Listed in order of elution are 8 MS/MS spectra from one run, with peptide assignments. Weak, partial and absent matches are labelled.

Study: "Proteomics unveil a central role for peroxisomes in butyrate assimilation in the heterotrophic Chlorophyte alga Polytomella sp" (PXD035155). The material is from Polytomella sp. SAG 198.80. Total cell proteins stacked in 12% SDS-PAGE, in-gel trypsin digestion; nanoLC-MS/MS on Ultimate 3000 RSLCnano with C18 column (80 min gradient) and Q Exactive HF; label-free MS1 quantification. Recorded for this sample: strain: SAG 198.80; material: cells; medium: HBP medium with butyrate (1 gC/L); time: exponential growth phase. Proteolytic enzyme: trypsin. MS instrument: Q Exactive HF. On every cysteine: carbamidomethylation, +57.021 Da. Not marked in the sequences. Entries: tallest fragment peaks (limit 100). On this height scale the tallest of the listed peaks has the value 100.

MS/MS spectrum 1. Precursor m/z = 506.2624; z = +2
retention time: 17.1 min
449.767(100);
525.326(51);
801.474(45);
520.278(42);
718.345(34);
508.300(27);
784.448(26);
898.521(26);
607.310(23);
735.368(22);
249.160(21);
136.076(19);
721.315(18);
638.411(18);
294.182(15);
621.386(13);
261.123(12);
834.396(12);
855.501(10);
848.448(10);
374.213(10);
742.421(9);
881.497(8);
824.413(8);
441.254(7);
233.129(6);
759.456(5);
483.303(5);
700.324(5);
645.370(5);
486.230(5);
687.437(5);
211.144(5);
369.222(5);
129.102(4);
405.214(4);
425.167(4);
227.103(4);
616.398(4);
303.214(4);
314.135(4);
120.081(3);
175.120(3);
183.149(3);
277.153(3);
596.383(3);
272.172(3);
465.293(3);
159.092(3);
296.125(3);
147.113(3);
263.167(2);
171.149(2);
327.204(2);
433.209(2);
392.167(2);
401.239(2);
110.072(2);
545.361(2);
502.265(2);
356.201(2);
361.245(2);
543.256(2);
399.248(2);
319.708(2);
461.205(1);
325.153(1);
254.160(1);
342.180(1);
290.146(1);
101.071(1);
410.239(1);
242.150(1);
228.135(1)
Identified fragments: 147.113 y1 +K; 294.182 y2 +F; 520.278 y4 +PE; 607.310 y5 +S; 735.368 y6 +Q; 848.448 y7 +L; 277.153 b2 +YL; 405.214 b3 +Q; 718.345 b6 +SPE; 129.102 y1-H2O; 502.265 y4-H2O; 700.324 b6-H2O; 249.160 a2; 296.125 int(SPE-H2O); 314.135 int(SPE); 461.205 int(SPEF); 101.071 immonium Q; 120.081 immonium F; 136.076 immonium Y
Suggested sequence: YLQSPEFK
ID confidence: almost certain
Calculated mass: 1010.5073 Da
Precursor mass error: +2.9 ppm
Share of listed intensity explained: 30%

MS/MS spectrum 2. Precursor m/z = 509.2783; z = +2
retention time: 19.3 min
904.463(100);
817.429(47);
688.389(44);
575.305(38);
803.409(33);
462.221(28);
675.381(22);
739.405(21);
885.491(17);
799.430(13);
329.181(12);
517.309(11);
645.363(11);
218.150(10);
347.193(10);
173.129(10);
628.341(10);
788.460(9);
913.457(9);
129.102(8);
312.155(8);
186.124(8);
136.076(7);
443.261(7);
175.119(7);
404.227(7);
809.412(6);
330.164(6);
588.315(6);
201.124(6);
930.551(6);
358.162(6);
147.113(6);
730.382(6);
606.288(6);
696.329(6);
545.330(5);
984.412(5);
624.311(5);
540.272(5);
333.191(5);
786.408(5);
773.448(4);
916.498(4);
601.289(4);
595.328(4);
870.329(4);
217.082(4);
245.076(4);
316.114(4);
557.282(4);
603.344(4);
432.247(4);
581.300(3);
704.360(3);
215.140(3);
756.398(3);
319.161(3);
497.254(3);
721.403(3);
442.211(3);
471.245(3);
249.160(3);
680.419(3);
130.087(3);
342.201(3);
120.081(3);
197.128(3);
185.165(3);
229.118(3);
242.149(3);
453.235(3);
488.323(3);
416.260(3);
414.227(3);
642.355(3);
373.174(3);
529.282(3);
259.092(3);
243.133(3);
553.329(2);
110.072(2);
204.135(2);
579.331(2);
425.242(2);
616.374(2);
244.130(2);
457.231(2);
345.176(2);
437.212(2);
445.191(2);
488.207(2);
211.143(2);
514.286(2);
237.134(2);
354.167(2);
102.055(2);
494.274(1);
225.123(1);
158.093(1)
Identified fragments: 147.113 y1 +K; 218.150 y2 +A; 347.193 y3 +E; 462.221 y4 +D; 575.305 y5 +L; 688.389 y6 +L; 817.429 y7 +E; 904.463 y8 +S; 201.124 b2 +LS; 330.164 b3 +E; 129.102 y1-H2O; 130.087 y1-NH3; 329.181 y3-H2O; 445.191 y4-NH3; 312.155 b3-H2O; 425.242 b4-H2O; 173.129 a2; 215.140 int(EL-CO); 217.082 int(SE); 225.123 int(EL-H2O); 229.118 int(LD); 243.133 int(EL); 245.076 int(DE); 316.114 int(DEA); 342.201 int(LLD); 358.162 int(LDE); 471.245 int(ELLD); 102.055 immonium E
Suggested sequence: LSELLDEAK
ID confidence: almost certain
Calculated mass: 1016.5390 Da
Precursor mass error: +3.0 ppm
Share of listed intensity explained: 49%
Source protein: arginine--tRNA ligase (PPAR00522_LOCUS6574, A0A6U0UU46)

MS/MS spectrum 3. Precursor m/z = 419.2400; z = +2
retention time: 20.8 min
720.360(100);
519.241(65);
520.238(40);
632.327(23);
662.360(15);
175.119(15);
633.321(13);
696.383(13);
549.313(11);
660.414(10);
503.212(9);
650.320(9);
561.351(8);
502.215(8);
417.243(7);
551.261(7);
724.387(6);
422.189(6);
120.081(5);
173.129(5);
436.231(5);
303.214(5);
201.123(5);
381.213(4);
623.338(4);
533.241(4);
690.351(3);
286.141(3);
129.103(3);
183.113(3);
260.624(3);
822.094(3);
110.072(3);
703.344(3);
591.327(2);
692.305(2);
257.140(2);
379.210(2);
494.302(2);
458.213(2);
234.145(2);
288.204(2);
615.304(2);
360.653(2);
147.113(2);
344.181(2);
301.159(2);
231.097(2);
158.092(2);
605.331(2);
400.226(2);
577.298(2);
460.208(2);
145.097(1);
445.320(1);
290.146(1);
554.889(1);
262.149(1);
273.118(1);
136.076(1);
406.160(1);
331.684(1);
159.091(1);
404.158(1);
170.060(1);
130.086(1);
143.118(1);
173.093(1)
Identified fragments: 147.113 y1 +K; 234.145 y2 +S; 381.213 y3 +F; 494.302 y4 +L; 623.338 y5 +E; 724.387 y6 +T; 344.181 b3 +LTE; 129.103 y1-H2O; 130.086 y1-NH3; 605.331 y5-H2O; 120.081 immonium F
Suggested sequence: LTELFSK
ID confidence: highly likely
Calculated mass: 836.4644 Da
Precursor mass error: +1.3 ppm
Share of listed intensity explained: 7%
Source protein: UDP-glucose 4-epimerase (PPAR00522_LOCUS15270, A0A7S0YIF0)

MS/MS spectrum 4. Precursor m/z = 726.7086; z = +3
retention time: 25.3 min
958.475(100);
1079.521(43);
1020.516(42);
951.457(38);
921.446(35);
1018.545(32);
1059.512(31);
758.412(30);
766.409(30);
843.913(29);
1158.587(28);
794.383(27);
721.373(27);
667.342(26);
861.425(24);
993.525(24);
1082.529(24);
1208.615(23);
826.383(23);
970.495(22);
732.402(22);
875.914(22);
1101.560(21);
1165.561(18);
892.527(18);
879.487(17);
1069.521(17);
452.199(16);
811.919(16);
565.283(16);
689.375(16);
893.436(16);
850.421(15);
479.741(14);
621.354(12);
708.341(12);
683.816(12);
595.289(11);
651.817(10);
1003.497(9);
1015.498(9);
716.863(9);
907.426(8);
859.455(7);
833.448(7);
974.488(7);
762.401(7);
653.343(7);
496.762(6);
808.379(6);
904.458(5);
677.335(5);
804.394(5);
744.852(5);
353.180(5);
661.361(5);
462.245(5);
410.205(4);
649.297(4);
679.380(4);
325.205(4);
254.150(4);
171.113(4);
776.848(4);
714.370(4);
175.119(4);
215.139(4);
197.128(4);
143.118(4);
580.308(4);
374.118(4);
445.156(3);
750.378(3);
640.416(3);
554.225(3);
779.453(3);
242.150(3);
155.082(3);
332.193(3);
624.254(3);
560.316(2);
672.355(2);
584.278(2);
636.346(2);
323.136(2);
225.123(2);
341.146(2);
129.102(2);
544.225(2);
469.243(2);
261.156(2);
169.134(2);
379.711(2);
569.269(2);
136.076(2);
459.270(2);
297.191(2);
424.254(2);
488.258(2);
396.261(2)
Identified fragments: 175.119 y1 +R; 462.245 y3 +WT; 689.375 y5 +NI; 804.394 y6 +D; 861.425 y7 +G; 958.475 y8 +P; 479.741 y8++; 1059.512 y9 +T; 1158.587 y10 +V; 636.346 b6; 750.378 b7 +N; 921.446 b9 +NG; 1020.516 b10 +V; 672.355 y5-NH3; 1003.497 b10-NH3; 1101.560 b11-H2O; 850.421 b17-NH3++
Suggested sequence: ILANHSNNGVVTPGDNIWTR
ID confidence: almost certain
Calculated mass: 2177.0978 Da
Precursor mass error: +2.8 ppm
Share of listed intensity explained: 30%
Source protein: Aconitase/3-isopropylmalate dehydratase large subunit alpha/beta/alpha domain-containing protein (PPAR00522_LOCUS15009, A0A7S0YKB9)

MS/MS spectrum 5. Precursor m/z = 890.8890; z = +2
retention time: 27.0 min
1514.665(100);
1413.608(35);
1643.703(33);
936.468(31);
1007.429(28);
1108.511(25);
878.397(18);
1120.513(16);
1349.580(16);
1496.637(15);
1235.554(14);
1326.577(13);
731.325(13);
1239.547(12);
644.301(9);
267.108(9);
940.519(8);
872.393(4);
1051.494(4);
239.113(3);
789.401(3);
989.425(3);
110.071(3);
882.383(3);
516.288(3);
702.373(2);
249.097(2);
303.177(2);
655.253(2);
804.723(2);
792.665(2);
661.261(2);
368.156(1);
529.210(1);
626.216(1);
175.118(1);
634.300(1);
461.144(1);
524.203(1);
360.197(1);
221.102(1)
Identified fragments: 175.118 y1 +R; 360.197 y3 +AN; 516.288 y5 +GV; 702.373 y6 +W; 789.401 y7 +S; 936.468 y8 +F; 1051.494 y9 +D; 1108.511 y10 +G; 1239.547 y11 +M; 1326.577 y12 +S; 1413.608 y13 +S; 1514.665 y14 +T; 1643.703 y15 +E; 267.108 b2 +HE; 368.156 b3 +T; 1496.637 y14-H2O; 249.097 b2-H2O; 524.203 b5-H2O; 655.253 b6-H2O; 239.113 a2; 882.383 parent-NH3++; 110.071 immonium H
Suggested sequence: HETSSMGDFSWGVANR
ID confidence: almost certain
Calculated mass: 1779.7635 Da
Precursor mass error: -0.0 ppm
Share of listed intensity explained: 68%
Source protein: Glutamine synthetase (PPAR00522_LOCUS9439, A0A7S0YJ23)

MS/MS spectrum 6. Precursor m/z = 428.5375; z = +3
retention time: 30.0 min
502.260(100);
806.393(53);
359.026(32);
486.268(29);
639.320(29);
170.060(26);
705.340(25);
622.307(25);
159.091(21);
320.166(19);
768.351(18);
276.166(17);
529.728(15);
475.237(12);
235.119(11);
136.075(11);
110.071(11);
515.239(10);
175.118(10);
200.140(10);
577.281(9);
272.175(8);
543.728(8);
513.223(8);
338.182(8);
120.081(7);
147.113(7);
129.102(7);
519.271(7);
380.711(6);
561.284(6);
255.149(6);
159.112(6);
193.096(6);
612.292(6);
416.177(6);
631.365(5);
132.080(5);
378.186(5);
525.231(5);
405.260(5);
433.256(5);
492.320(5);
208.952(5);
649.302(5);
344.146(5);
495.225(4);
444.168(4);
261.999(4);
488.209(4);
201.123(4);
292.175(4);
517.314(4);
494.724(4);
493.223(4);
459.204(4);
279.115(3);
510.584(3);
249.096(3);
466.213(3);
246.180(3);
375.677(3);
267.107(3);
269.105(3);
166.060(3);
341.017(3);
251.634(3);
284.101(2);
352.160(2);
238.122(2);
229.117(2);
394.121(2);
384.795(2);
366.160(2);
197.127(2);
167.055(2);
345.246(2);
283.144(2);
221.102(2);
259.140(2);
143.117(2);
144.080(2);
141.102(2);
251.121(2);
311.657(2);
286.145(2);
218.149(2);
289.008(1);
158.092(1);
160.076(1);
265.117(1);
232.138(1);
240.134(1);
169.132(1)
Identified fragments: 175.118 y1 +R; 338.182 y2 +Y; 475.237 y3 +H; 238.122 y3++; 622.307 y4 +F; 311.657 y4++; 158.092 y1-NH3; 705.340 y5-CH4SO; 806.393 y6-CH4SO; 284.101 b2-NH3; 110.071 immonium H; 120.081 immonium F; 136.075 immonium Y; 159.091 immonium W
Suggested sequence: WNITM[+15.9949]FHYR
ID confidence: highly likely
Calculated mass: 1282.5917 Da
Precursor mass error: -0.8 ppm
Share of listed intensity explained: 25%
Source protein: Threonine dehydratase (PPAR00522_LOCUS15171, A0A7S0YKJ5)

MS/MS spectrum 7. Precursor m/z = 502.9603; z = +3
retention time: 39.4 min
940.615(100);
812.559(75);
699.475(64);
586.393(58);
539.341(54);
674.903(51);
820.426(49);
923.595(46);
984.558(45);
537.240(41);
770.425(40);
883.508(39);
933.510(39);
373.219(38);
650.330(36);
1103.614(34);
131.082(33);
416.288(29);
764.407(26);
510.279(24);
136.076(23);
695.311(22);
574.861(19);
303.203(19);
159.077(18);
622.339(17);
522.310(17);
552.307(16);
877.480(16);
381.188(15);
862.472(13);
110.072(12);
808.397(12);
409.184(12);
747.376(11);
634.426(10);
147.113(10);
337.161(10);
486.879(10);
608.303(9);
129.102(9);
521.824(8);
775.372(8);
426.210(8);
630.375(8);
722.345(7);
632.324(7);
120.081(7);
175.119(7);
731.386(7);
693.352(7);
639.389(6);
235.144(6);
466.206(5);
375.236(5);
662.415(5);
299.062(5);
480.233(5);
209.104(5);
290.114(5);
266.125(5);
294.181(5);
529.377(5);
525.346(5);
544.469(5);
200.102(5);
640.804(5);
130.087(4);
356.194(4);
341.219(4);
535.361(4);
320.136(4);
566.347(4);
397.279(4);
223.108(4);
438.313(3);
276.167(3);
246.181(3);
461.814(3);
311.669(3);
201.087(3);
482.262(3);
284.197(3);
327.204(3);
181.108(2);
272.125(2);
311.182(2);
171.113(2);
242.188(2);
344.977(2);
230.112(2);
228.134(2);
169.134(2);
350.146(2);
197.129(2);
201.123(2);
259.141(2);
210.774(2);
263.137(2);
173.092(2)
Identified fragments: 147.113 y1 +K; 246.181 y2 +V; 303.203 y3 +G; 416.288 y4 +L; 529.377 y5 +I; 586.393 y6 +G; 699.475 y7 +L; 812.559 y8 +I; 940.615 y9 +Q; 539.341 y10++ +H; 574.861 y11++ +A; 639.389 y12++ +E; 674.903 y13++ +A; 159.077 b2 +SA; 230.112 b3 +A; 695.311 b7; 808.397 b8 +I; 129.102 y1-H2O; 130.087 y1-NH3; 923.595 y9-NH3; 566.347 y11-NH3++; 630.375 y12-H2O++; 622.339 b13-H2O++; 131.082 a2; 171.113 int(LG); 173.092 int(AE-CO); 181.108 int(AH-CO); 201.087 int(AE); 209.104 int(AH); 266.125 int(HQ); 272.125 int(AAE); 284.197 int(ILG); 337.161 int(AHQ); 341.219 int(GILG); 397.279 int(ILGI); 409.184 int(AEAH); 466.206 int(EAHQ); 110.072 immonium H
Suggested sequence: SAAEAHQILGILGVK
ID confidence: almost certain
Calculated mass: 1505.8566 Da
Precursor mass error: +1.7 ppm
Share of listed intensity explained: 50%

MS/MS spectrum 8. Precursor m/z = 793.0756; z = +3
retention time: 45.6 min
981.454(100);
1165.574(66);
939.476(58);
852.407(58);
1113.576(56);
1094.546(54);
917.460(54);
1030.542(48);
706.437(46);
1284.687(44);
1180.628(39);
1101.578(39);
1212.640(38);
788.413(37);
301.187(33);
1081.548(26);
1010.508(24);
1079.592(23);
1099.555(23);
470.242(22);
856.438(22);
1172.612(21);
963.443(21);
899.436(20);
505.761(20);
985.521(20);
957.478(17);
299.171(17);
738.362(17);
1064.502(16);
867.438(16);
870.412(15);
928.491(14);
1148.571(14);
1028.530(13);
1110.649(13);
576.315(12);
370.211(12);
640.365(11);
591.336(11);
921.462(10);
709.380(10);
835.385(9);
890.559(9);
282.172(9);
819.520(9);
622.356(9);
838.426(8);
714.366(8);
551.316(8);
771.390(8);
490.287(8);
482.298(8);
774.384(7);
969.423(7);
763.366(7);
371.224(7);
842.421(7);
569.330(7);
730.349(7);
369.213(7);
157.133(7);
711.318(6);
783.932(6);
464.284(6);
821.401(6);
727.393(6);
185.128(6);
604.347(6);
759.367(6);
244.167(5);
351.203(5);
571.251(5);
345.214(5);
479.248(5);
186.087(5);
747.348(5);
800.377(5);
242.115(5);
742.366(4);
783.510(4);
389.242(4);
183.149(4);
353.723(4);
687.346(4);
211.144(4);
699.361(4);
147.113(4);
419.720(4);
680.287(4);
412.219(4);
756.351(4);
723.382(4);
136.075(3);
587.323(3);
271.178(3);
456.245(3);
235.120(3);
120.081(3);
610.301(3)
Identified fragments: 147.113 y1 +K; 389.242 y3 +EL; 490.287 y4 +T; 591.336 y5 +T; 738.362 y6 +M[+15.9949]; 852.407 y7 +N; 981.454 y8 +E; 1094.546 y9 +L; 1165.574 y10 +A; 185.128 b2 +AL; 1212.640 b13; 371.224 y3-H2O; 788.413 y7-CH4SO; 835.385 y7-NH3; 917.460 y8-CH4SO; 963.443 y8-H2O; 1030.542 y9-CH4SO; 1101.578 y10-CH4SO; 1148.571 y10-NH3; 1172.612 y11-CH4SO; 610.301 y11-NH3++; 157.133 a2; 369.213 int(PLGT); 482.298 int(PLGTL); 569.330 int(PLGTLS)
Suggested sequence: ALPLGTLSASETAALENM[+15.9949]TTELK
ID confidence: more likely than not
Runners-up: ALPLGTSLASETAALENM[+15.9949]TTELK (less likely)